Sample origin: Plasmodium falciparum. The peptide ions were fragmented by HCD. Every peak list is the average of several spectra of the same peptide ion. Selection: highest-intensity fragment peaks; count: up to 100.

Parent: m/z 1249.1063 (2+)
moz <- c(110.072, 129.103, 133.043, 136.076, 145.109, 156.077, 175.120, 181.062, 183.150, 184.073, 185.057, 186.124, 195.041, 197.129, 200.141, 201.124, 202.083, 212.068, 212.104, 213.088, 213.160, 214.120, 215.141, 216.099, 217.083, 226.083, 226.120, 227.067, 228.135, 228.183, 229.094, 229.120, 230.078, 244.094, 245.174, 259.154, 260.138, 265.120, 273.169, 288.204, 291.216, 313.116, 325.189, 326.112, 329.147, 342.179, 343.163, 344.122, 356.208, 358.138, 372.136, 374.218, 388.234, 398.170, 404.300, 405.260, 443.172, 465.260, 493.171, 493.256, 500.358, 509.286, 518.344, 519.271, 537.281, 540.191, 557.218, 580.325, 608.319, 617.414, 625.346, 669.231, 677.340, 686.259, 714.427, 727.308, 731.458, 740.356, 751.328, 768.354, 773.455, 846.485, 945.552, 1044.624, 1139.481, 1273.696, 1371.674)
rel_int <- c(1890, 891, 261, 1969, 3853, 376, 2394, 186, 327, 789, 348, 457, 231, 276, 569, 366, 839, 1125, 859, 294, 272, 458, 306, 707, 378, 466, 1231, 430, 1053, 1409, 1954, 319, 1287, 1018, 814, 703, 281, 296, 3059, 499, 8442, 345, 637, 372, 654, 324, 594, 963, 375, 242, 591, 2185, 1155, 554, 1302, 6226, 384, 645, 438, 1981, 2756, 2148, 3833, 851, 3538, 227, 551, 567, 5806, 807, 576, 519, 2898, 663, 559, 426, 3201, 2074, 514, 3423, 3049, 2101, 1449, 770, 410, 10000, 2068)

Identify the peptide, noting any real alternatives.
#1 (itraq4)-QTYAC(cam)PC(cam)NANEVVDNVINK(itraq4): 99%

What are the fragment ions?
* 291.22 = y1
* 405.26 = y2
* 518.34 = y3
* 617.41 = y4
* 731.46 = y5
* 846.49 = y6
* 945.55 = y7
* 1044.62 = y8
* 273.17 = b1
* 374.22 = b2
* 537.28 = b3
* 608.32 = b4
* 768.35 = b5
* 1139.48 = b8
* 388.23 = y2-NH3
* 714.43 = y5-NH3
* 356.21 = b2-H2O
* 519.27 = b3-H2O
* 751.33 = b5-NH3
* 245.17 = a1
* 509.29 = a3
* 580.33 = a4
* 740.36 = a5
* 186.12 = internal-NV-CO
* 200.14 = internal-IN-CO
* 201.12 = internal-EV-CO
* 202.08 = internal-DN-CO
* 213.16 = internal-VI
* 214.12 = internal-NV
* 216.10 = internal-NE-CO
* 226.08 = internal-NE-H2O
* 228.14 = internal-IN
* 229.12 = internal-EV
* 230.08 = internal-DN
* 244.09 = internal-NE
* 265.12 = internal-TY
* 329.15 = internal-VDN
* 343.16 = internal-NEV
* 372.14 = internal-PC(cam)N
* 443.17 = internal-PC(cam)NA
* 557.22 = internal-PC(cam)NAN
* 686.26 = internal-PC(cam)NANE
* 133.04 = imm C(cam)
* 136.08 = imm Y
* 145.11 = cleaved tag

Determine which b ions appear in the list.
b1, b2, b3, b4, b5 and b8.

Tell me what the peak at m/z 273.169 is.
Peak m/z 273.169 -> b1: the first residue (Q), charge 1+.

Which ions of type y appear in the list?
y1, y2, y3, y4, y5, y6, y7 and y8.